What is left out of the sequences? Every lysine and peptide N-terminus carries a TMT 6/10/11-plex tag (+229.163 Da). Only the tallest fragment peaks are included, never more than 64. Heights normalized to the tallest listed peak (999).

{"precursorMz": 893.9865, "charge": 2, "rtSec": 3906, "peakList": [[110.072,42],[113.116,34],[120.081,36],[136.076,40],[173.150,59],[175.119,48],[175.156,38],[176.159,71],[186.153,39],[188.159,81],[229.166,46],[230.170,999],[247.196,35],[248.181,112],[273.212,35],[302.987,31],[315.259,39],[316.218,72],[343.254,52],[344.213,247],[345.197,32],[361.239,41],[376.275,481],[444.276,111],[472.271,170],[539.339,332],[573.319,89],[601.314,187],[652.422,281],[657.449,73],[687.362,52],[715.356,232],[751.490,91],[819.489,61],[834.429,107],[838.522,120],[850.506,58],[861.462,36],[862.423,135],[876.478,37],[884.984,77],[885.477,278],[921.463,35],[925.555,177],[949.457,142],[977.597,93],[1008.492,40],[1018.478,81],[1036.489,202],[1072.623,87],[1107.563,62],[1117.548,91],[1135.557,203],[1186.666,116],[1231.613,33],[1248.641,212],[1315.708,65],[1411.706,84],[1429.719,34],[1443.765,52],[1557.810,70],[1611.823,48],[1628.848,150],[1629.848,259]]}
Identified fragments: 376.275 [y1]; 539.339 [y2]; 652.422 [y3]; 751.490 [y4]; 838.522 [y5]; 925.555 [y6]; 1072.623 [y7]; 1186.666 [y8]; 1315.708 [y9]; 1443.765 [y10]; 344.213 [b1]; 472.271 [b2]; 601.314 [b3]; 715.356 [b4]; 862.423 [b5]; 949.457 [b6]; 1036.489 [b7]; 1135.557 [b8]; 1248.641 [b9]; 1411.706 [b10]; 1018.478 [b7-H2O]; 1117.548 [b8-H2O]; 1231.613 [b9-NH3]; 316.218 [a1]; 444.276 [a2]; 573.319 [a3]; 687.362 [a4]; 834.429 [a5]; 921.463 [a6]; 1008.492 [a7]; 1107.563 [a8]; 884.984 [parent-H2O 2+]; 885.477 [parent-NH3 2+]; 120.081 [imm. F]; 136.076 [imm. Y]; 230.170 [cleaved tag]
Suggested sequence: NQENFSSVLYK
P(correct): 99%
Chemical formula: C75[13C]8H129N17[15N]2O24 | Intensity explained: 77% | Backbone bonds with an ion: 10 of 10 | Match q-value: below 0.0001 | Protein match: Nebulin (NEB, F6U1P4) | Measured neutral mass: 1785.958 Da

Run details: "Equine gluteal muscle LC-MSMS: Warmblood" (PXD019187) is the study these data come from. Origin (species): Equus caballus. The sample: strain: Warmblood; material: gluteus medius muscle; mixed groups: myofibrillar myopathy and control horses in one TMT10 set; extract: RIPA buffer protein extract, tryptic peptides. The protease here was trypsin. The spectra were recorded on Q Exactive HF.